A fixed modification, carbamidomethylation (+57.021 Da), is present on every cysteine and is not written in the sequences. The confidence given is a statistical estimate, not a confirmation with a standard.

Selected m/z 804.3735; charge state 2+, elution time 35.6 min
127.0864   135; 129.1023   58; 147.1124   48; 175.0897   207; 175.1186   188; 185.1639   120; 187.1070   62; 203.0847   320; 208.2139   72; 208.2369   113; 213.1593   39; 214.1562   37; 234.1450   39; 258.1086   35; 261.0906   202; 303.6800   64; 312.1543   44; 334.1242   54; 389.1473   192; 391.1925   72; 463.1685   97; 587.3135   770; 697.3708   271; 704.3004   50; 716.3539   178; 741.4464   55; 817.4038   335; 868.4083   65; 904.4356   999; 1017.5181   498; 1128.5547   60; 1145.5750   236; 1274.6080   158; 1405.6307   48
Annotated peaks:
ion	m/z
y1 +R	175.12
y3 +TD	391.19
y5 +PV	587.31
y6 +E	716.35
y7 +T	817.40
y8 +S	904.44
y9 +L	1017.52
y10 +Q	1145.58
y11 +E	1274.61
b2 +AM	203.08
b3 +M	334.12
b4 +E	463.17
y10-NH3	1128.55
a2	175.09
int(EQ)	258.11
int(ME)	261.09
int(MEQ)	389.15
Likeliest peptide: AMMEQLSTEPVTDR (near certain)
Modified residues: none
Molecular formula: C65H110N18O25S2
Calculated mass: 1606.7331 Da
Mass error: -0.4 ppm
Intensity explained: 78%
Order taken from the database: A1-M2, P10-V11, T12-D13

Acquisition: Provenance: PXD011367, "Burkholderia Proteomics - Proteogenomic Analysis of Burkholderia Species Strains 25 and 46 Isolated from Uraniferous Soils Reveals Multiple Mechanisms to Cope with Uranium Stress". Sample source (organism): Burkholderia sp. H5.7(2011). Conditions of this sample: strain: SRS-46; genome: SAMN08567954; material: cells; treatment: untreated (no uranium); dose: 0 µM uranium; time: 1 day; medium: 4 M medium with 0.04% yeast extract. Digested with trypsin. Mass spectrometer: Q Exactive.